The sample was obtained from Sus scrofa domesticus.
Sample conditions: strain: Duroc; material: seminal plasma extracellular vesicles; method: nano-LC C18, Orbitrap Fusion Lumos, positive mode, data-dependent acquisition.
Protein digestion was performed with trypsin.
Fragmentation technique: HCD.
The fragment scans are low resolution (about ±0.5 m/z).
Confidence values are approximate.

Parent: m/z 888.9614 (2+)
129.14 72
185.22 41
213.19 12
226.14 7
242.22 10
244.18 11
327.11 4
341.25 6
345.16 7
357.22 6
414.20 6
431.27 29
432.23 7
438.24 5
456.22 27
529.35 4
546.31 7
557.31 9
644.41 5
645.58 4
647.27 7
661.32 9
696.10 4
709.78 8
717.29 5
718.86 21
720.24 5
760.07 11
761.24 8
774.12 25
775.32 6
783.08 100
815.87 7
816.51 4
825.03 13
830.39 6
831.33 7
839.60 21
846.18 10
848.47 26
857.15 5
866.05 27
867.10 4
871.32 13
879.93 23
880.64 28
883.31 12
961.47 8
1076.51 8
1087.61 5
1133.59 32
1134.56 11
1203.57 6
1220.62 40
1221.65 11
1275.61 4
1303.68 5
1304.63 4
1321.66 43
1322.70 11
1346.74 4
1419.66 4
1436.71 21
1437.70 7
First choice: VIKDTSGS[Formyl]ISNTDRQK
Est. probability: 90%
Could also be: -
Mods: formylation on S8; Theoretical neutral mass: 1775.9014 Da; Precursor mass error: +3.9 ppm; Share of listed intensity explained: 73%; Backbone bonds with an ion: 12 of 15; Measured neutral mass: 1775.908 Da
Matched peaks:
129.14,y1-H2O
185.22,a2
213.19,b2
341.25,b3
414.20,y3-NH3
431.27,y3
432.23,y3 isotope
438.24,b4-H2O
456.22,b4
546.31,y4
557.31,b5
644.41,b6
647.27,y5
661.32,y12++
718.86,y13++
774.12,y14-H2O++
783.08,y14++
816.51,b8
831.33,y7-NH3
839.60,y15++
848.47,y7
879.93,precursor-H2O++
961.47,y8
1076.51,y9
1133.59,y10
1134.56,y10 isotope
1220.62,y11
1221.65,y11 isotope
1303.68,y12-H2O
1321.66,y12
1322.70,y12 isotope
1346.74,b13
1419.66,y13-NH3
1436.71,y13
1437.70,y13 isotope